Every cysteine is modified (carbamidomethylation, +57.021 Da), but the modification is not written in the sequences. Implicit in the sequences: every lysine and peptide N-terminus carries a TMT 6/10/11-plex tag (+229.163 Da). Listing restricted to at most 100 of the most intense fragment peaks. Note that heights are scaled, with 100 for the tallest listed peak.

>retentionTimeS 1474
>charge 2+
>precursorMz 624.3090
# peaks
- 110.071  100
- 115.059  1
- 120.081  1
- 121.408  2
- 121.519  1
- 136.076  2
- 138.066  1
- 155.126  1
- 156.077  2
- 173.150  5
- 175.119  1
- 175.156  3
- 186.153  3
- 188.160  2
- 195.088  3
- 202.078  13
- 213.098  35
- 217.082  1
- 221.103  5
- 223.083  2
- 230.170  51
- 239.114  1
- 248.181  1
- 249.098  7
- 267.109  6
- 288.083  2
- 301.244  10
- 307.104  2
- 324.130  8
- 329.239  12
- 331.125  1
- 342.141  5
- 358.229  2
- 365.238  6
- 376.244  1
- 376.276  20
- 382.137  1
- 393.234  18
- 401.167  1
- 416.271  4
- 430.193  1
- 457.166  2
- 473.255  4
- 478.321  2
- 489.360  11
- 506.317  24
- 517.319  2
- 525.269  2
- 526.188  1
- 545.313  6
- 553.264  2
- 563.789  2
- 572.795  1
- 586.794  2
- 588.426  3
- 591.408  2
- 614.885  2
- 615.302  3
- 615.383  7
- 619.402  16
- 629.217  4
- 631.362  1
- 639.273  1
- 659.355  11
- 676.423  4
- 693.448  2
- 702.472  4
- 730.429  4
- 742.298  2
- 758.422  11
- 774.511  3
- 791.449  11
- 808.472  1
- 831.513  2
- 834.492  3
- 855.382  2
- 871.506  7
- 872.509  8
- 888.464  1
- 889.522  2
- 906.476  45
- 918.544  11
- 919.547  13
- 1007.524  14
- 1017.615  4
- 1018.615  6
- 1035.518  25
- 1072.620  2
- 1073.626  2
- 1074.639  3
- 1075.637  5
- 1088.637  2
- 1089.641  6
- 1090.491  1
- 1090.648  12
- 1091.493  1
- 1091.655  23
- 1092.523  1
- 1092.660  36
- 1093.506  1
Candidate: YLIGDDEHG 99%
PTMs: only the fixed ones
Molecular formula: C52[13C]4H83N12[15N]O19
Precursor mass error: +0.1 ppm
Backbone bonds with an ion: 8 of 8
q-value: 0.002
Residues the ladder does not order: none
Labelled peaks: 110.071 is H immonium, 136.076 is Y immonium, 195.088 is y2-H2O, 213.098 is y2, 230.170 is tag ion, 239.114 is int. EH-CO, 249.098 is int. EH-H2O, 267.109 is int. EH, 288.083 is int. GDD, 324.130 is y3-H2O, 342.141 is y3, 365.238 is a1, 382.137 is int. DEH, 393.234 is b1, 401.167 is int. IGDD, 457.166 is y4, 478.321 is a2, 506.317 is b2, 586.794 is b8²⁺, 591.408 is a3, 615.302 is prec-H2O²⁺, 619.402 is b3, 629.217 is y6, 676.423 is b4, 742.298 is y7, 791.449 is b5, 855.382 is y8, 888.464 is b6-H2O, 906.476 is b6, 1007.524 is a7, 1035.518 is b7

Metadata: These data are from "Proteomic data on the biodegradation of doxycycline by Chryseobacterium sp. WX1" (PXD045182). The origin of the sample is Chryseobacterium sp. P567. Experimental condition: strain: WX1; material: cells; time: 24 h; medium: doxycycline degradation medium. Protease for the digest: trypsin. The instrument in this experiment was Orbitrap Exploris 480; ions were fragmented by HCD.